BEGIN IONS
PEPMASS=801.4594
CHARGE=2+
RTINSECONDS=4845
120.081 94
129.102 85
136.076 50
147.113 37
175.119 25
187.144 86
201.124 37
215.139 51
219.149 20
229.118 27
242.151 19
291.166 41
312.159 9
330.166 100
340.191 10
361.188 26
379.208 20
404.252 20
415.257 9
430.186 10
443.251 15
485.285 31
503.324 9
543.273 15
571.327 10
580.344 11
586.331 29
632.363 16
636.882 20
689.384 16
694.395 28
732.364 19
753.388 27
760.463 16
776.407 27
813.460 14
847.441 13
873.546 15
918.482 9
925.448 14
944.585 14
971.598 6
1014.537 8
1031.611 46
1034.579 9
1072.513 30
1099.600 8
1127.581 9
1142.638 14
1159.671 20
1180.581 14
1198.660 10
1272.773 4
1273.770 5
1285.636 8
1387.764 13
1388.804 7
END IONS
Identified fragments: 147.113 y1 +K | 291.166 y3 +GS | 404.252 y4 +I | 503.324 y5 +V | 632.363 y6 +E | 760.463 y7 +K | 873.546 y8 +L | 944.585 y9 +A | 1031.611 y10 +S | 1159.671 y11 +Q | 580.344 y11++ | 636.882 y12++ +L | 1387.764 y13 +D | 694.395 y13++ | 215.139 b2 +TL | 330.166 b3 +D | 443.251 b4 +L | 1099.600 b10 | 1198.660 b11 +V | 129.102 y1-H2O | 1142.638 y11-NH3 | 571.327 y11-H2O++ | 312.159 b3-H2O | 187.144 a2 | 415.257 a4 | 201.124 internal LD-CO | 229.118 internal LD | 242.151 internal LQ
Plausible peptides:
#1 TLDLQSALKEVIGSK [0.99]
Mass error: +0.4 ppm | Explained intensity: 58% | Bond coverage: 12 of 14 | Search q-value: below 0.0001

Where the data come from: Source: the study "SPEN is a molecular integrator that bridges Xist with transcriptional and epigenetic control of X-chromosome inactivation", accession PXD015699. Source organism: Mus musculus. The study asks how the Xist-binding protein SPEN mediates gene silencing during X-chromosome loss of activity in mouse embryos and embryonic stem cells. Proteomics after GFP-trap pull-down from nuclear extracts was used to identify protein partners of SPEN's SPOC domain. Sample details: material: nuclear extract; extract: GFP-trap immunoprecipitate. The digestion used trypsin. MS instrument: Q Exactive HF-X | fragmentation: HCD.